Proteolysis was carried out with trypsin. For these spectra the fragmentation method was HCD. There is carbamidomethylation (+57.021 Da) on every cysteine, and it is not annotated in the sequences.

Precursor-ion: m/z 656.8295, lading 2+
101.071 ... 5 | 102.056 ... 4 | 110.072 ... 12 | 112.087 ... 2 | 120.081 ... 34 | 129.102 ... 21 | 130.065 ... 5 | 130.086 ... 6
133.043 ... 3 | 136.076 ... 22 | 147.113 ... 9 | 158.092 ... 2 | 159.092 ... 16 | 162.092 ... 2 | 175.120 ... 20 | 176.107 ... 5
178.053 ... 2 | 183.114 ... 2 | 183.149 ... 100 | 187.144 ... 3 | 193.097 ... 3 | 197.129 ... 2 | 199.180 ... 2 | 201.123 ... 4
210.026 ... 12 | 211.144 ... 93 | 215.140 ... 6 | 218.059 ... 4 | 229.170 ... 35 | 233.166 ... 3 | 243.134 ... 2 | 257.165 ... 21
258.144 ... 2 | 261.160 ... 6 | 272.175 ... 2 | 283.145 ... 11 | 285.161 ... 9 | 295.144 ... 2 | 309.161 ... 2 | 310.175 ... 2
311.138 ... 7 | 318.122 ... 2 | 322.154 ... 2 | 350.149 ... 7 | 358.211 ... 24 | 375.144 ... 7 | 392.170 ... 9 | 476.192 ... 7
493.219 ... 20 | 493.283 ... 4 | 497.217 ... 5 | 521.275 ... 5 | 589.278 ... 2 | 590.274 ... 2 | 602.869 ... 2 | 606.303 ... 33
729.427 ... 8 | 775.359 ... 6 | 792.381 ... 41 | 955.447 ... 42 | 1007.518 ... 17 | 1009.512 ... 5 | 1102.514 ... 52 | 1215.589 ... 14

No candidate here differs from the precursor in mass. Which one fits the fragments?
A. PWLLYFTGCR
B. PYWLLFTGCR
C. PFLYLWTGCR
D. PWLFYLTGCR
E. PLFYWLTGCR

PLFYWLTGCR, listed as E.

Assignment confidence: confident, 99%
Fragment assignments: 175.120 = y1 | 392.170 = y3 | 493.219 = y4 | 606.303 = y5 | 792.381 = y6 | 955.447 = y7 | 1102.514 = y8 | 1215.589 = y9 | 211.144 = b2 | 358.211 = b3 | 521.275 = b4 | 158.092 = y1-NH3 | 318.122 = y2-NH3 | 375.144 = y3-NH3 | 476.192 = y4-NH3 | 589.278 = y5-NH3 | 295.144 = y5-NH3(2+) | 775.359 = y6-NH3 | 183.149 = a2 | 493.283 = a4 | 187.144 = int LT-CO | 197.129 = int LT-H2O | 215.140 = int LT | 218.059 = int GC | 233.166 = int LF-CO | 261.160 = int LF | 283.145 = int FY-CO | 311.138 = int FY | 322.154 = int YW-CO | 350.149 = int YW | 497.217 = int FYW | 112.087 = imm. R-NH3 | 120.081 = imm. F | 133.043 = imm. C(cam) | 136.076 = imm. Y | 159.092 = imm. W